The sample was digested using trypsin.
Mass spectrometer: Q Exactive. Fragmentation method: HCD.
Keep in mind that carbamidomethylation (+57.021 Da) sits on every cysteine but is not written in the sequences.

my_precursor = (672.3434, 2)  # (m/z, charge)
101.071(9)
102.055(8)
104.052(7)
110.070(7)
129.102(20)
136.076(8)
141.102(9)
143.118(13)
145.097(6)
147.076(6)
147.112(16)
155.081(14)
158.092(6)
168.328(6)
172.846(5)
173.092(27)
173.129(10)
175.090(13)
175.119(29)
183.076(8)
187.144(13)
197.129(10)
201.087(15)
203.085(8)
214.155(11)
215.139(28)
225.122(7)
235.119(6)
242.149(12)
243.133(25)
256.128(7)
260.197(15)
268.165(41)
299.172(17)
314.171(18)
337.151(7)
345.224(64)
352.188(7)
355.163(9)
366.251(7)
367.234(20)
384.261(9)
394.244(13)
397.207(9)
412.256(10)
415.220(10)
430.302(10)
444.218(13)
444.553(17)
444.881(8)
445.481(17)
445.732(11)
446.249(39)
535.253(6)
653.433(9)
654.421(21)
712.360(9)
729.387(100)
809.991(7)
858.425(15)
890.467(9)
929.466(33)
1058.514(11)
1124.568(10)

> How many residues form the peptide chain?
Residues: 13.

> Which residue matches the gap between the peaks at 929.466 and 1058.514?
Delta = 129.048; match: glutamate (E) (residue mass 129.043).

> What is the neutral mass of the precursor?
1342.672 Da = 2 × (m/z − 1.00728).

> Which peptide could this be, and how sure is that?
#1 ATLEAEPATDGLR, 99%

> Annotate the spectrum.
imm(E) 102.055
a2 145.097
b2-H2O 155.081
y1-NH3 158.092
b2 173.092
y1 175.119
b3-H2O 268.165
int(LEA) 314.171
y3 345.224
b4-H2O 397.207
b4 415.220
b7 712.360
y7 729.387
y8 858.425
y9 929.466
y10 1058.514

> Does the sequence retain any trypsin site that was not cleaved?
None were missed.

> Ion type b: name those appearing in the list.
b2, b4 and b7.

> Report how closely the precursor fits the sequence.
Calculated m/z: 672.3437; error: -0.5 ppm.

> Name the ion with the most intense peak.
What appears at m/z 729.387 is y7, namely the last 7 residues (PATDGLR), charge 1+.